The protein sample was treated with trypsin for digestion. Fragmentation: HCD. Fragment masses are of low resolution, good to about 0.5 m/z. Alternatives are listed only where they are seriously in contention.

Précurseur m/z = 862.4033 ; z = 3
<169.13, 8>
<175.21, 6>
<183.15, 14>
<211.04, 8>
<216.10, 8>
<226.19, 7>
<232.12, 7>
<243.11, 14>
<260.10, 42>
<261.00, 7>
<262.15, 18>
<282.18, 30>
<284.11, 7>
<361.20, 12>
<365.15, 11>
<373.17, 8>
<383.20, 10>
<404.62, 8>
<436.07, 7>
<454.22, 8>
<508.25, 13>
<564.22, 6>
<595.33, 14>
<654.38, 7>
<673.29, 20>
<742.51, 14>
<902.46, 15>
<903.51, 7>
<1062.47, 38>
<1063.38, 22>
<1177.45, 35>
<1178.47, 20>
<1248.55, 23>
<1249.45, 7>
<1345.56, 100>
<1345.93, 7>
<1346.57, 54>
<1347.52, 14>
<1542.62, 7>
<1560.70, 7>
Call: VC[Carbamidomethyl]LPLATAAGANTPADC[Carbamidomethyl]C[Carbamidomethyl]FSFVSR
Posterior probability: 99%
Mods: carbamidomethylation on C2, carbamidomethylation on C17 and carbamidomethylation on C18
Molecular formula: C110H173N31O35S3
Calculated monoisotopic mass: 2584.1873 Da
Mass error: +0.3 ppm
Intensity explained: 68%
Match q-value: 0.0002
Measured neutral mass: 2584.188 Da
Interpreted peaks:
175.21 y1
262.15 y2
361.20 y3
508.25 y4
595.33 y5
742.51 y6
902.46 y7
1062.47 y8
1177.45 y9
1248.55 y10
1345.56 y11
673.29 y11++
1560.70 y13
260.10 b2
373.17 b3
654.38 b6
1542.62 y13-H2O
243.11 b2-NH3
232.12 a2
903.51 y7 13C
1063.38 y8 13C
1178.47 y9 13C
1249.45 y10 13C